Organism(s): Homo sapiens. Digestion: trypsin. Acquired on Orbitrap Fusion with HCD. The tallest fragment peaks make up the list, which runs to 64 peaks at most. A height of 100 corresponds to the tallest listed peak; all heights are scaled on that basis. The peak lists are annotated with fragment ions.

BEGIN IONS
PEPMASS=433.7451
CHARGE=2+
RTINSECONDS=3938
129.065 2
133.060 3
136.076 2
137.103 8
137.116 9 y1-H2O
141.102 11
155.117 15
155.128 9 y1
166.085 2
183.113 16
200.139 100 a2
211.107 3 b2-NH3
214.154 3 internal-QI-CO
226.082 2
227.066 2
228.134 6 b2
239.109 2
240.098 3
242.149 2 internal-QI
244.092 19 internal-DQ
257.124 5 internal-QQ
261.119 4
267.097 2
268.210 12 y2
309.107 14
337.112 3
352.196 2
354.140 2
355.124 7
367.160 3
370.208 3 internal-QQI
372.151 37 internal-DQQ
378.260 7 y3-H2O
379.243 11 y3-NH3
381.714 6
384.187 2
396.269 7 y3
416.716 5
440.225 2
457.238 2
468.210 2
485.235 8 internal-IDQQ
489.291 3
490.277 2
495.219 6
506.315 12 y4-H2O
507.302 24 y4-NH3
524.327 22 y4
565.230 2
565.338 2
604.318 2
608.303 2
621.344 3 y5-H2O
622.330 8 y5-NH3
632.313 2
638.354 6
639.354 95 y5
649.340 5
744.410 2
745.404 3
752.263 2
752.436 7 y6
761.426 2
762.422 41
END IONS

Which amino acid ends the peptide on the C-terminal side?
It is lysine (K).

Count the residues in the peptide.
Residue count: 7.

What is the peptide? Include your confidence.
NIDQQIK[+8.0142], 99%